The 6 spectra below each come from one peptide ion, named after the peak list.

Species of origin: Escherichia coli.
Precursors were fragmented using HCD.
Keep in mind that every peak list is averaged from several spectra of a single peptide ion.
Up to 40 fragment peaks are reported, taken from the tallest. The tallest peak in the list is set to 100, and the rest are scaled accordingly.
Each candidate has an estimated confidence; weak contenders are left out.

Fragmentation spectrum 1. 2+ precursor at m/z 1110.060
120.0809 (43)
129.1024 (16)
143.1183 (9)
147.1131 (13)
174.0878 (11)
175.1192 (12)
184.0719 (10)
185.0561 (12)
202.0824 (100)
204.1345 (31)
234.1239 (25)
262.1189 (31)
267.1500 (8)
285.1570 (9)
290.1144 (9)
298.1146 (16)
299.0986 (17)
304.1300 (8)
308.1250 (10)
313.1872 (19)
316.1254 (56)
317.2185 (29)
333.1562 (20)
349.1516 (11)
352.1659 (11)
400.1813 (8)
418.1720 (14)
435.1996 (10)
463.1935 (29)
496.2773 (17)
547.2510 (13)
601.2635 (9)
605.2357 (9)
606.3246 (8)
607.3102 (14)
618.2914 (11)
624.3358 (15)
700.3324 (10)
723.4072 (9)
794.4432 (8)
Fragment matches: 147.1131 y1, 204.1345 y2, 317.2185 y3, 496.2773 y4, 624.3358 y5, 723.4072 y6, 794.4432 y7, 202.0824 b2, 316.1254 b3, 463.1935 b4, 129.1024 y1-H2O, 607.3102 y5-NH3, 184.0719 b2-H2O, 185.0561 b2-NH3, 298.1146 b3-H2O, 299.0986 b3-NH3, 174.0878 a2, 435.1996 a4, 234.1239 internal NF-CO, 262.1189 internal NF, 285.1570 internal GLN, 308.1250 internal QY[Oxidation], 333.1562 internal NFA, 349.1516 internal SNF, 352.1659 internal FFG, 400.1813 internal DGLN, 120.0809 Imm-F
Likeliest peptide: NSNFFGLVDGLNFAVQY[Oxidation]LGK
Chance of being right: 99%
Other candidates: nothing close

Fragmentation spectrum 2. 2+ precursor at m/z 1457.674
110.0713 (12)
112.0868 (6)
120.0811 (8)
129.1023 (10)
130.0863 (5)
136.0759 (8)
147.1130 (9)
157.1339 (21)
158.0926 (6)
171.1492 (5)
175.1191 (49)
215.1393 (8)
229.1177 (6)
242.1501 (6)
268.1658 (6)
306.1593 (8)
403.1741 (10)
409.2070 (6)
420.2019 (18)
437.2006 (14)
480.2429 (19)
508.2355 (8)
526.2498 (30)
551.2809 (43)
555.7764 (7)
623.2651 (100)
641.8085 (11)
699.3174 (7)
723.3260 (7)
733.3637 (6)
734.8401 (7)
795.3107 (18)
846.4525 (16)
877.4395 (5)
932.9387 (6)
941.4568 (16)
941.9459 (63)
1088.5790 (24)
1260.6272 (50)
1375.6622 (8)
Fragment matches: 175.1191 y1, 306.1593 y2, 420.2019 y3, 733.3637 y6, 846.4525 y7, 1088.5790 y9, 1260.6272 y11, 158.0926 y1-NH3, 403.1741 y3-NH3, 112.0868 Imm-R-NH3
Likeliest peptide: TGAGM[Oxidation]M[Oxidation]DCKKALTEANGDIELAIENMR
Chance of being right: 90%
Other candidates: nothing close

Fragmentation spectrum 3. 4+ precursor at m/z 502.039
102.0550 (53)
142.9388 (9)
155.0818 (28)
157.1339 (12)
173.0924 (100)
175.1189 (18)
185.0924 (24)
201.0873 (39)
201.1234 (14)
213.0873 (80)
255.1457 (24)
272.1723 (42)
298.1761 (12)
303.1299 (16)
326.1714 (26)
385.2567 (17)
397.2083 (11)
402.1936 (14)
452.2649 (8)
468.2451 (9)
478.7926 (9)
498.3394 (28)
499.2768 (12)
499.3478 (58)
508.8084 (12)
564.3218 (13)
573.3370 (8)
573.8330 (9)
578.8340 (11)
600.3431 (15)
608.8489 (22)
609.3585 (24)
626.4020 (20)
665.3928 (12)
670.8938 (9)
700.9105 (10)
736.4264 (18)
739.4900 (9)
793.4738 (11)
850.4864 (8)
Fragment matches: 175.1189 y1, 272.1723 y2, 385.2567 y3, 498.3394 y4, 626.4020 y5, 739.4900 y6, 201.0873 b2, 255.1457 y2-NH3, 173.0924 a2, 326.1714 internal PDI, 102.0550 Imm-E
Likeliest peptide: AEPDITALAELAALQLLPR
Chance of being right: 90%
Other candidates: nothing close

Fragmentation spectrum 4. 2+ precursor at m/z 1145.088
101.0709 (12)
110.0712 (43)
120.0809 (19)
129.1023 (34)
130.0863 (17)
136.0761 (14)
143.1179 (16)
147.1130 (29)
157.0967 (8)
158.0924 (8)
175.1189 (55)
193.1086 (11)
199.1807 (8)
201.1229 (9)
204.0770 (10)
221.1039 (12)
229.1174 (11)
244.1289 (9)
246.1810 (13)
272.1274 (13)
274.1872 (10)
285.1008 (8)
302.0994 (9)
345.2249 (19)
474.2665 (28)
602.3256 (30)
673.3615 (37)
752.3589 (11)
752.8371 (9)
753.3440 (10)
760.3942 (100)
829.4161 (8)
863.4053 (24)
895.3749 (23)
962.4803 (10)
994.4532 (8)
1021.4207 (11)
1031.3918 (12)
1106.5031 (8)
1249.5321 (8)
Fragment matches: 175.1189 y1, 274.1872 y2, 345.2249 y3, 474.2665 y4, 602.3256 y5, 673.3615 y6, 760.3942 y7, 863.4053 y8, 962.4803 y9, 158.0924 y1-NH3, 129.1023 internal GV-CO, 157.0967 internal GV, 201.1229 internal LD-CO, 229.1174 internal LD, 272.1274 internal DGV, 101.0709 Imm-Q
Likeliest peptide: LAALTQKC[Carbamidomethyl]GLDGVVCSAQEAVR
Chance of being right: 90%
Other candidates: nothing close

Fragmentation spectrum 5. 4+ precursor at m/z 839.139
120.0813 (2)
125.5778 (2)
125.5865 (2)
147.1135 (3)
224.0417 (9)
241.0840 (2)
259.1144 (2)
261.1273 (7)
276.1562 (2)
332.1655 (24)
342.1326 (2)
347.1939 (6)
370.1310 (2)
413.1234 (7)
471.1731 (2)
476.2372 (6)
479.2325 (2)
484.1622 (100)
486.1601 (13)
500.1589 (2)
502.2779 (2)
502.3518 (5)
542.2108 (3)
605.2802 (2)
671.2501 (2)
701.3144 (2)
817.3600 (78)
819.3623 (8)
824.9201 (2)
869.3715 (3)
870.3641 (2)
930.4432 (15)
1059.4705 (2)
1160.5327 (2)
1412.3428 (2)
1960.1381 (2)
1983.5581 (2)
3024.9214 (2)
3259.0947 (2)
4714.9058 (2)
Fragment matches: 147.1135 y1, 276.1562 y2, 347.1939 y3, 476.2372 y4, 605.2802 y5, 817.3600 y7, 930.4432 y8, 1160.5327 y10, 332.1655 internal M[Oxidation]AL, 342.1326 internal PDE, 471.1731 internal PDEE, 542.2108 internal PDEEA, 671.2501 internal PDEEAE, 120.0813 Imm-F
Likeliest peptide: LGADSLDTVELVM[Oxidation]ALEEEFDTEIPDEEAEK
Chance of being right: 90%
Other candidates: nothing close

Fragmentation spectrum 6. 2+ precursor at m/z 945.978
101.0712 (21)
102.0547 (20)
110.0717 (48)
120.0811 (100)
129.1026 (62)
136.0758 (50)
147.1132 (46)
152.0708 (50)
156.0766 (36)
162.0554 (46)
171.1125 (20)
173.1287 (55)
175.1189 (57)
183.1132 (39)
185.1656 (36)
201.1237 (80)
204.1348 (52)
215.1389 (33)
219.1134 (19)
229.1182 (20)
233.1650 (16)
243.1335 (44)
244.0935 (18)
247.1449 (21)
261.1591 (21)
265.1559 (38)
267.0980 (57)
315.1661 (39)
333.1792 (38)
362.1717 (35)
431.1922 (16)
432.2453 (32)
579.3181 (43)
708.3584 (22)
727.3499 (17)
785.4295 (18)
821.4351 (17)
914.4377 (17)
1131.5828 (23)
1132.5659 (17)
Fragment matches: 147.1132 y1, 204.1348 y2, 333.1792 y3, 432.2453 y4, 579.3181 y5, 708.3584 y6, 821.4351 y7, 201.1237 b2, 129.1026 y1-H2O, 315.1661 y3-H2O, 183.1132 b2-H2O, 362.1717 b3-H2O, 173.1287 a2, 215.1389 internal LE-CO, 219.1134 internal AF, 229.1182 internal VE, 233.1650 internal FL-CO, 243.1335 internal LE, 247.1449 internal FV, 261.1591 internal FL, 267.0980 internal SY[Oxidation], 102.0547 Imm-E, 120.0811 Imm-F, 136.0758 Imm-Y
Likeliest peptide: ISY[Oxidation]ISTGGGAFLEFVEGK
Chance of being right: 90%
Other candidates: nothing close